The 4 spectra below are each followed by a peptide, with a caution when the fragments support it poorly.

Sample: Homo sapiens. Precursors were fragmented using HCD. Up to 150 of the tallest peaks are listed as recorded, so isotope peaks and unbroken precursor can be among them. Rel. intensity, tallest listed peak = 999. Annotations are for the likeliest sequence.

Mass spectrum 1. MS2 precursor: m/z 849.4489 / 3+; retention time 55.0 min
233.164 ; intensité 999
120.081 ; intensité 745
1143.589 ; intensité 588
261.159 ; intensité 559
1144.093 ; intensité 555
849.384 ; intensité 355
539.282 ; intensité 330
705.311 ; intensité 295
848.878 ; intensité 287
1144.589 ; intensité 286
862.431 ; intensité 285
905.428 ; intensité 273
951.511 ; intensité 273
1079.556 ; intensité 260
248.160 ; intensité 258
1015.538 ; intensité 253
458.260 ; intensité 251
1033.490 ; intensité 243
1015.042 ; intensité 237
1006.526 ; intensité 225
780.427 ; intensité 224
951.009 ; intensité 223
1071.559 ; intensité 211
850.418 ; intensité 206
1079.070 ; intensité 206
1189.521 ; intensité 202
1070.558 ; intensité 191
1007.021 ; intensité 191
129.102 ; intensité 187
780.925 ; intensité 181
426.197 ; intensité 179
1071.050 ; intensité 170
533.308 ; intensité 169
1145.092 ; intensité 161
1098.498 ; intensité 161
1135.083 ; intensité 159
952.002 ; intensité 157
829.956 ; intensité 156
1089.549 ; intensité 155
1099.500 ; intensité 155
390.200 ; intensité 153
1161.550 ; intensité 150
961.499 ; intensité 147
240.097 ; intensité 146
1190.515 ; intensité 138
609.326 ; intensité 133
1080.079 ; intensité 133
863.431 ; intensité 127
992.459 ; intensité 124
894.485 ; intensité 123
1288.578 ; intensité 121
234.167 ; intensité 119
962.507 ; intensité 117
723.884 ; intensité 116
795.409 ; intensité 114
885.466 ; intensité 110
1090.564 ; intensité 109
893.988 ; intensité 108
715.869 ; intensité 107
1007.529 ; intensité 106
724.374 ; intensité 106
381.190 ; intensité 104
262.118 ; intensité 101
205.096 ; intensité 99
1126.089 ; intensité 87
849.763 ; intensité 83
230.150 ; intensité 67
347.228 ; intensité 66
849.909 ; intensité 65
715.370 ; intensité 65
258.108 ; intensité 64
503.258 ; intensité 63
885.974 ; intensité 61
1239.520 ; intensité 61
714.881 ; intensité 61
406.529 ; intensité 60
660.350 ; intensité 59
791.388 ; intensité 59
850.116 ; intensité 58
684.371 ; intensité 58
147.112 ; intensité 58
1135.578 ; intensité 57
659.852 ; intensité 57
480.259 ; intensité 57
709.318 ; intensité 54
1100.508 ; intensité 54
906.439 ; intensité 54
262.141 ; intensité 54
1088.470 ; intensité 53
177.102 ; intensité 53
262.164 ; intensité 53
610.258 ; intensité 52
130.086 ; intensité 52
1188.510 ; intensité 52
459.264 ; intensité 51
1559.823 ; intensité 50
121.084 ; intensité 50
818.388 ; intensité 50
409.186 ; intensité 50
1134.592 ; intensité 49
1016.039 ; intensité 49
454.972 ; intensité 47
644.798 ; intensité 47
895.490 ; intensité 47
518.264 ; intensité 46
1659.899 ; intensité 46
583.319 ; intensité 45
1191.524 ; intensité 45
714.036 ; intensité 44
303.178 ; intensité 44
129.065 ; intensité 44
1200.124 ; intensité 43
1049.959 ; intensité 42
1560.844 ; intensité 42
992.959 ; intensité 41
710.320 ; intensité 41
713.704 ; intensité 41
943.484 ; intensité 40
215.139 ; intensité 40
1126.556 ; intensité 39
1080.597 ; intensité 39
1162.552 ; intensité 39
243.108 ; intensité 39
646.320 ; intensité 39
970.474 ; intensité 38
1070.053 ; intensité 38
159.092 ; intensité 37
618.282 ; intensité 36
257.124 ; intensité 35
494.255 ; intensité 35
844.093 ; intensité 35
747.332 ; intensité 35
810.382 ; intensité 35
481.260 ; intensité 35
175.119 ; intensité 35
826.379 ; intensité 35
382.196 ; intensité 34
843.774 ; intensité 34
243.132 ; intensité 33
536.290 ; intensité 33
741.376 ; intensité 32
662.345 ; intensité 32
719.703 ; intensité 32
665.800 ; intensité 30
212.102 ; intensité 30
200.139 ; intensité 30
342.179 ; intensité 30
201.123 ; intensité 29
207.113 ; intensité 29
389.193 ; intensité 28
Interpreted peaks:
1559.823 y13
829.956 y14^2+
893.988 y15^2+
951.009 y16^2+
1015.042 y17^2+
1079.070 y18^2+
1143.589 y19^2+
1200.124 y20^2+
261.159 b2
390.200 b3
518.264 b4
646.320 b5
885.466 y15-NH3^2+
1006.526 y17-NH3^2+
1070.053 y18-H2O^2+
1070.558 y18-NH3^2+
1134.592 y19-H2O^2+
1135.083 y19-NH3^2+
233.164 a2
843.774 prec-NH3^3+
215.139 int(LE-CO)
230.150 int(TK)
240.097 int(EQ-H2O)
243.108 int(QN)
243.132 int(LE)
257.124 int(QQ)
258.108 int(EQ)
120.081 immonium F
159.092 immonium W
121.084 immonium F M+1
234.167 a2 M+1
262.164 b2 M+1
885.974 y15-NH3^2+ M+1
894.485 y15^2+ M+1
951.511 y16^2+ M+1
1007.021 y17-NH3^2+ M+1
1007.529 y17-NH3^2+ M+2
1015.538 y17^2+ M+1
1016.039 y17^2+ M+2
1135.578 y19-NH3^2+ M+1
1144.093 y19^2+ M+1
1144.589 y19^2+ M+2
1145.092 y19^2+ M+3
Hits:
* FLEQQNKVLETKWN(deam)LLQQQGT, 0.25
* FLEQQNKVLETKWNLLQ(deam)QQGT, 0.25
* FLEQQNKVLETKWNLLQQ(deam)QGT, 0.25
* FLEQQNKVLETKWNLLQQQ(deam)GT, 0.15
Same sequence; the site is what is uncertain.

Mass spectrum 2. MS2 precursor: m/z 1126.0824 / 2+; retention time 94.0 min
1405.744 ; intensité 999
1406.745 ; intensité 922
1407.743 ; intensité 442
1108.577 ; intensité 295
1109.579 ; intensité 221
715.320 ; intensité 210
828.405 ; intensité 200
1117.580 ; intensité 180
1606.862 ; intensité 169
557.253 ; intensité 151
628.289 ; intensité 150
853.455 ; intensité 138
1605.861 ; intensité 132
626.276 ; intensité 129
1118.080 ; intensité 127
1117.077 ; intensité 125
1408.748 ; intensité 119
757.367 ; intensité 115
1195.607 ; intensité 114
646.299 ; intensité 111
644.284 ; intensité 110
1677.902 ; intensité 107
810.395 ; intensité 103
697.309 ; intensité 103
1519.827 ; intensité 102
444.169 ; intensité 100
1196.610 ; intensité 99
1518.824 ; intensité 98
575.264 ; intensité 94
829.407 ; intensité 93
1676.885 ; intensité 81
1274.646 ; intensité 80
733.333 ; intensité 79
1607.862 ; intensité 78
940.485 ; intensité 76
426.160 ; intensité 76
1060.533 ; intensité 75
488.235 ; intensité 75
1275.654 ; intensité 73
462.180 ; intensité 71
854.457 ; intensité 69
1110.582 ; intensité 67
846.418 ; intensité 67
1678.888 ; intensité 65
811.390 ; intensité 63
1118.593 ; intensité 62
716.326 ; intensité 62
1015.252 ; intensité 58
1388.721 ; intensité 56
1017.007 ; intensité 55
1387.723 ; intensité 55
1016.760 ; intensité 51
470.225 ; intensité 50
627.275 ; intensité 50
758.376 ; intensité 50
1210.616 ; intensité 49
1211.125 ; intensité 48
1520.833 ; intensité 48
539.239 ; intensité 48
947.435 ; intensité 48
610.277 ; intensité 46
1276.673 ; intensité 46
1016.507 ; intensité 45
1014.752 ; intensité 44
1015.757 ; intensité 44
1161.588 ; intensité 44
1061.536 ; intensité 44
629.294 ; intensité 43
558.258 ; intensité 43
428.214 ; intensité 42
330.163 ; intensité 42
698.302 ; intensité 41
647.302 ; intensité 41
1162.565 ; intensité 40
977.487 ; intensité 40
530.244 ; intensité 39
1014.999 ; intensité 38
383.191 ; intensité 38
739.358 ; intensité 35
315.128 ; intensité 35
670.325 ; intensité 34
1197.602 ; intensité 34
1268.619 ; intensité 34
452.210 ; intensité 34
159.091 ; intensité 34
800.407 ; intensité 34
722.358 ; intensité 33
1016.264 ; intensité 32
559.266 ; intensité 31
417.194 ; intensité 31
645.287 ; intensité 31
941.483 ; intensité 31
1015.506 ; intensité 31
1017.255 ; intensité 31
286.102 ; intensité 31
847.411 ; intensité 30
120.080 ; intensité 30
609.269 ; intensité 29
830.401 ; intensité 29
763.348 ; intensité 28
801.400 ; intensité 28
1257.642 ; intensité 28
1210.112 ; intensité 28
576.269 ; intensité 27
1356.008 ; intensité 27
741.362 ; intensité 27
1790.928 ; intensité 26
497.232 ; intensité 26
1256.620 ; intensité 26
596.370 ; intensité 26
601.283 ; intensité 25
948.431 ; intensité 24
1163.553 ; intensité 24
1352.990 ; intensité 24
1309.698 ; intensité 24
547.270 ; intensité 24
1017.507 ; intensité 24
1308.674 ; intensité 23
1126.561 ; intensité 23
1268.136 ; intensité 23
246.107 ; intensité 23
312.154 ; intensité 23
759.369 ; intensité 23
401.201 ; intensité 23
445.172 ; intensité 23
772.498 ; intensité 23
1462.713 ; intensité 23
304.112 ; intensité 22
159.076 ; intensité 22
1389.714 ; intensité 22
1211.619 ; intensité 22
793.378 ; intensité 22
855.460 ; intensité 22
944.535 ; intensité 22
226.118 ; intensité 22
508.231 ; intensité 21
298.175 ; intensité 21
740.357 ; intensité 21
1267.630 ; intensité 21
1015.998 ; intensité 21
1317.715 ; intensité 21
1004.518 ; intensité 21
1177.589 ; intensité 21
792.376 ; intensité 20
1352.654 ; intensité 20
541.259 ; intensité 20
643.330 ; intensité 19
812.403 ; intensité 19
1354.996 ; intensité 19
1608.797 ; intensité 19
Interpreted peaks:
596.370 y5
853.455 y7
940.485 y8
1108.577 y10
1195.607 y11
1405.744 y13
1518.824 y14
1605.861 y15
1676.885 y16
159.076 b2
246.107 b3
462.180 b5
575.264 b6
646.299 b7
733.333 b8
846.418 b9
1060.533 b21^2+
1177.589 y11-H2O
1387.723 y13-H2O
315.128 b4-H2O
444.169 b5-H2O
557.253 b6-H2O
628.289 b7-H2O
715.320 b8-H2O
828.405 b9-H2O
547.270 a6
1117.077 prec-H2O^2+
286.102 int(SSE-H2O)
298.175 int(SLP)
304.112 int(SSE)
312.154 int(SEL-H2O)
330.163 int(SEL)
401.201 int(SELA)
417.194 int(SSEL)
508.231 int(PC(cam)HL)
722.358 int(PC(cam)HLTL)
445.172 b5-H2O M+1
558.258 b6-H2O M+1
559.266 b6-H2O M+2
576.269 b6 M+1
629.294 b7-H2O M+1
647.302 b7 M+1
716.326 b8-H2O M+1
829.407 b9-H2O M+1
854.457 y7 M+1
855.460 y7 M+2
941.483 y8 M+1
1109.579 y10 M+1
1110.582 y10 M+2
1117.580 prec-H2O^2+ M+1
1118.080 prec-H2O^2+ M+2
1196.610 y11 M+1
1388.721 y13-H2O M+1
1389.714 y13-H2O M+2
1406.745 y13 M+1
1407.743 y13 M+2
1408.748 y13 M+3
1519.827 y14 M+1
1520.833 y14 M+2
1606.862 y15 M+1
1607.862 y15 M+2
1677.902 y16 M+1
Hits:
* SASSELASLPLSPASPC(cam)HLTLL, 0.99
Molecular formula: C98H163N25O33S
Matched intensity: 67%
Residues the ladder does not order: S1-A2, S4-E5, P10-L11, P13-A14, P16-C17, H18-L21

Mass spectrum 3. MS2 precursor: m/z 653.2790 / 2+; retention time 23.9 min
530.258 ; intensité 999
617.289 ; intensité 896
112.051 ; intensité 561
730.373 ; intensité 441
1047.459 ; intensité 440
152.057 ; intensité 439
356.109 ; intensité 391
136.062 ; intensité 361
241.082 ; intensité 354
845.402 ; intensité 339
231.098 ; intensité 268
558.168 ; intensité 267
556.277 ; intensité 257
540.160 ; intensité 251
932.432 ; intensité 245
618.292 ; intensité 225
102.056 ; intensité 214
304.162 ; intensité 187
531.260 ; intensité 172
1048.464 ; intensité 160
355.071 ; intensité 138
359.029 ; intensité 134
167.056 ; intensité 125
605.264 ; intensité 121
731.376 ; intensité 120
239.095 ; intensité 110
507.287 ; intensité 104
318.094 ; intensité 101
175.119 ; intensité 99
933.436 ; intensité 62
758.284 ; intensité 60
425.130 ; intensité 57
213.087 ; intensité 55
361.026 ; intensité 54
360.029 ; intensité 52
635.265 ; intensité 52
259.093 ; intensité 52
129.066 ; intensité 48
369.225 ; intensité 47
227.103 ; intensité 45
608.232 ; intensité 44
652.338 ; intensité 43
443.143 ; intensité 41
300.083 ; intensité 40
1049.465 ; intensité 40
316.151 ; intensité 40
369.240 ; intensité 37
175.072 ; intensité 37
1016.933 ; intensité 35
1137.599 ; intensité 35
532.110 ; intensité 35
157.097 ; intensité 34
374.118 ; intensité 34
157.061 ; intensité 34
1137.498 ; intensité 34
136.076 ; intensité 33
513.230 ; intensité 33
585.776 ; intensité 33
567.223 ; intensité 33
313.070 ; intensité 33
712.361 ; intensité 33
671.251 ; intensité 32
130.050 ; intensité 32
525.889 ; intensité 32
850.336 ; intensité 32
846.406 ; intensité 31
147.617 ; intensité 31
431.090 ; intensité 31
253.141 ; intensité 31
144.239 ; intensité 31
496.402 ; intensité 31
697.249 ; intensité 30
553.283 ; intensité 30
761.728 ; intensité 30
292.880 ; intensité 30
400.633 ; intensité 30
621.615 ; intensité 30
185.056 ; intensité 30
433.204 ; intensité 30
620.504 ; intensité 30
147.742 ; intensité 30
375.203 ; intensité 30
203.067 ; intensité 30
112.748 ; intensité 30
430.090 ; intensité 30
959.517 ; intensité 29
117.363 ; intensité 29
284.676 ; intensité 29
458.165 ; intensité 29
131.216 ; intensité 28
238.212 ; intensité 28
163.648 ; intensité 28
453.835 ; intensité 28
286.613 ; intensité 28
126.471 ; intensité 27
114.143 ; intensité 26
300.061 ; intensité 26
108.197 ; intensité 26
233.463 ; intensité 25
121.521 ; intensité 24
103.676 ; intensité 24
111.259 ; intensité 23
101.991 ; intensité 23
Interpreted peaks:
175.119 y1
304.162 y2
433.204 y3
530.258 y4
617.289 y5
730.373 y6
845.402 y7
932.432 y8
1047.459 y9
259.093 b2
374.118 b3
513.230 y4-NH3
712.361 y6-H2O
241.082 b2-H2O
356.109 b3-H2O
443.143 b4-H2O
558.168 b5-H2O
671.251 b6-H2O
758.284 b7-H2O
102.056 a1
231.098 a2
175.072 int(DS-CO)
185.056 int(DS-H2O)
203.067 int(DS)
227.103 int(PE)
300.083 int(DSD-H2O)
316.151 int(SDL)
318.094 int(DSD)
531.260 y4 M+1
618.292 y5 M+1
731.376 y6 M+1
846.406 y7 M+1
933.436 y8 M+1
1048.464 y9 M+1
1049.465 y9 M+2
Hits:
* EEDSDLSPEER, 0.99
Molecular formula: C51H80N14O26
Matched intensity: 59%
Residues the ladder does not order: none

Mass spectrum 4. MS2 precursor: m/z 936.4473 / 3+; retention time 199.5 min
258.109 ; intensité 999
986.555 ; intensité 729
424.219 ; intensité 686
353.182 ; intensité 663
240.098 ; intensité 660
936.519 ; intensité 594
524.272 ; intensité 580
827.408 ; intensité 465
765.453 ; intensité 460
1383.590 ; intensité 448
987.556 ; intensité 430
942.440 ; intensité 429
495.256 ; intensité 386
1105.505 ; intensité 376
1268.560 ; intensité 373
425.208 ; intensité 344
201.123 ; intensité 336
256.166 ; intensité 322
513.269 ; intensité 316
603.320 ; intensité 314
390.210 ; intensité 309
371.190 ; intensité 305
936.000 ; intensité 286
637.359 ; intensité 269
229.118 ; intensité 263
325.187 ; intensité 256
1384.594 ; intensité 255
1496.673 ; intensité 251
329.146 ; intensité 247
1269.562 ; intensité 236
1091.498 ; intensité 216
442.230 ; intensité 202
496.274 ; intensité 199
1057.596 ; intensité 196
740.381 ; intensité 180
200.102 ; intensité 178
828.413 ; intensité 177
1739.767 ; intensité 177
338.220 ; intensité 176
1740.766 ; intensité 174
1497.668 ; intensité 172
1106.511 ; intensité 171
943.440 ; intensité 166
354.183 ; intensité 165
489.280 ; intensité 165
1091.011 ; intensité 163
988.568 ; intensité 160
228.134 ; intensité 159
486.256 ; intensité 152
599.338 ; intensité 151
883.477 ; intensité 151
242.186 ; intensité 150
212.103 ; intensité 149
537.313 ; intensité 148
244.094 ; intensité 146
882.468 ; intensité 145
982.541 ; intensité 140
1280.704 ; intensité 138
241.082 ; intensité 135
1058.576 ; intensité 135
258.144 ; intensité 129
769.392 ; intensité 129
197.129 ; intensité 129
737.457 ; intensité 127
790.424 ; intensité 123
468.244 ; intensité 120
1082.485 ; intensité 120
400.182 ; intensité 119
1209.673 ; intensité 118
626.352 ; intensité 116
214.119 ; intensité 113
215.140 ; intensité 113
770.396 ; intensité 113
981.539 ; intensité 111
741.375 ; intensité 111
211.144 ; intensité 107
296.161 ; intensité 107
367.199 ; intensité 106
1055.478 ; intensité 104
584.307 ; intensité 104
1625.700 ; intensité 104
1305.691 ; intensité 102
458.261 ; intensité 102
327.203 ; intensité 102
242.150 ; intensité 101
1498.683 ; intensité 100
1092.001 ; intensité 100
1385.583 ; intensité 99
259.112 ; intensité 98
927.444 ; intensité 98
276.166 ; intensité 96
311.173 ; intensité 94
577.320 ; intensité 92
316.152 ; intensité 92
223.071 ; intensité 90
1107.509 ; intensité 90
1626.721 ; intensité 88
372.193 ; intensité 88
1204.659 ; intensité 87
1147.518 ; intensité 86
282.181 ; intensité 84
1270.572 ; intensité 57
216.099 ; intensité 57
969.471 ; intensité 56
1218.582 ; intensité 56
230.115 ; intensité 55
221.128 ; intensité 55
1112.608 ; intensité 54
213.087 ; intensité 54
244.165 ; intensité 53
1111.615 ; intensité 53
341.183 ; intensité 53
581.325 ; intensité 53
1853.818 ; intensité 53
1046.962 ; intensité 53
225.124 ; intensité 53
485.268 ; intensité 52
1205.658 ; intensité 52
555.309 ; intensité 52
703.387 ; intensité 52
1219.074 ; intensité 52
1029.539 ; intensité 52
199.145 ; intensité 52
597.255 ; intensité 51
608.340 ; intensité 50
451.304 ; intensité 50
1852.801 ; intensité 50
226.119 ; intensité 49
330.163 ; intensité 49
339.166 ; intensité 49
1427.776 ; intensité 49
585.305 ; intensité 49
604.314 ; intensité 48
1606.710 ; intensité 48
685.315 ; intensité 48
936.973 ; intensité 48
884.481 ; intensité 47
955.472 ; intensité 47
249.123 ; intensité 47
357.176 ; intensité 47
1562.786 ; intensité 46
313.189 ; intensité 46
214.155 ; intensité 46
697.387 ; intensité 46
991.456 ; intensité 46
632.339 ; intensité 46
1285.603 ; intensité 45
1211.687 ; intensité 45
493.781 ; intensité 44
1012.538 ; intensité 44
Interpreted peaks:
276.166 y2
390.210 y3
489.280 y4
603.320 y5
740.381 y6
827.408 y7
942.440 y8
1105.505 y9
1268.560 y10
1383.590 y11
1496.673 y12
1625.700 y13
1739.767 y14
991.456 y16^2+
1055.478 y17^2+
1091.011 y18^2+
1218.582 y21^2+
258.109 b2
371.190 b3
442.230 b4
513.269 b5
626.352 b6
697.387 b7
1046.962 y17-NH3^2+
1082.485 y18-NH3^2+
240.098 b2-H2O
241.082 b2-NH3
353.182 b3-H2O
424.219 b4-H2O
425.208 b4-NH3
495.256 b5-H2O
608.340 b6-H2O
230.115 a2
200.102 int(AQ)
201.123 int(LD-CO)
214.119 int(NV)
214.155 int(QI-CO)
216.099 int(NT)
228.134 int(LN)
229.118 int(LD)
242.150 int(QI)
244.094 int(NE)
256.166 int(IAA)
313.189 int(QIA)
327.203 int(AAIA)
329.146 int(AQE)
339.166 int(ELN-H2O)
357.176 int(ELN)
259.112 b2 M+1
354.183 b3-H2O M+1
372.193 b3 M+1
828.413 y7 M+1
943.440 y8 M+1
1106.511 y9 M+1
1107.509 y9 M+2
1219.074 y21^2+ M+1
1269.562 y10 M+1
1270.572 y10 M+2
1384.594 y11 M+1
1497.668 y12 M+1
1498.683 y12 M+2
1740.766 y14 M+1
Hits:
* EQIAAIAQELNELDYYDSHNVNTR via the M+1 peak, 0.90
Molecular formula: C120H184N34O44
Matched intensity: 55%
Residues the ladder does not order: E1-Q2, E9-L10, T23-R24